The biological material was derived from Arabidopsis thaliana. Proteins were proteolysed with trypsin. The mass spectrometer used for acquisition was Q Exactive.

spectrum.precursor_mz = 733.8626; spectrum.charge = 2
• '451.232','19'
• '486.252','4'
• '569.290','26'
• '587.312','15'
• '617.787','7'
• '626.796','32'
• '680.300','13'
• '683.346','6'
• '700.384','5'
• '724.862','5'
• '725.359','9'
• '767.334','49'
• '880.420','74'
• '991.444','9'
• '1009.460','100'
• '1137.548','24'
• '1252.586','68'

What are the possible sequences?
1. TLDKELSNDFER (prob. 99%)

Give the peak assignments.
* 451.232 = y3
* 569.290 = y9 2+
* 587.312 = b5
* 617.787 = y10-H2O 2+
* 626.796 = y10 2+
* 680.300 = y5
* 683.346 = y11 2+
* 700.384 = b6
* 724.862 = precursor-H2O 2+
* 725.359 = precursor-NH3 2+
* 767.334 = y6
* 880.420 = y7
* 991.444 = y8-H2O
* 1009.460 = y8
* 1137.548 = y9
* 1252.586 = y10

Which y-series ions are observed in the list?
y3, y5, y6, y7, y8, y9, y10 and y11.

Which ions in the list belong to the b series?
b5 and b6.

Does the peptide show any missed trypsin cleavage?
Yes, 1: after K4.